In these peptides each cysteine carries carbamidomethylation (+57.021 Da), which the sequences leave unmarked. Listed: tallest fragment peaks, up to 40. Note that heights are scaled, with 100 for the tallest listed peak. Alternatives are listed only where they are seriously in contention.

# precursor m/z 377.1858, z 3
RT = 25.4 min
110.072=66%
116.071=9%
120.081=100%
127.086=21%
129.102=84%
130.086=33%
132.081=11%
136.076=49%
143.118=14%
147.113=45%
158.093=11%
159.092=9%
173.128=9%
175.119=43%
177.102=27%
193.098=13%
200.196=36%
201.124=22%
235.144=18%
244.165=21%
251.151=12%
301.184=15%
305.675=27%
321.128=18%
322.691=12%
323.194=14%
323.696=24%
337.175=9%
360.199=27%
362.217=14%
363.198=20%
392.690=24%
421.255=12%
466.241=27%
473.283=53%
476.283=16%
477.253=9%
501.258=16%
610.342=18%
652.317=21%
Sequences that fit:
#1 NNVEDHFVR (probable)
Calculated monoisotopic mass: 1128.5312 Da
Precursor error: +3.8 ppm
Bond coverage: 3 of 8
Protein match: Vacuolar protein sorting-associated protein 35 (GEV33_011900, A0A8J6L8K1)
Labelled peaks:
110.072,imm H
120.081,imm F
158.093,y1-NH3
175.119,y1
337.175,y5 2+
392.690,y6-H2O 2+
421.255,y3

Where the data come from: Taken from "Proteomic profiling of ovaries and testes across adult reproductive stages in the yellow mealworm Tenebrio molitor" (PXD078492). Species: Tenebrio molitor. The study profiles the proteomes of adult yellow mealworm gonads to follow reproductive ageing. Ovaries and testes were taken from one eclosion cohort at 1, 20 and 50 days after eclosion: newly emerged adults, peak oviposition and post-peak. Sample conditions: material: ovary; time: 1 days post-eclosion. The peptides come from proteins digested with trypsin. Setup: Q Exactive HF, HCD.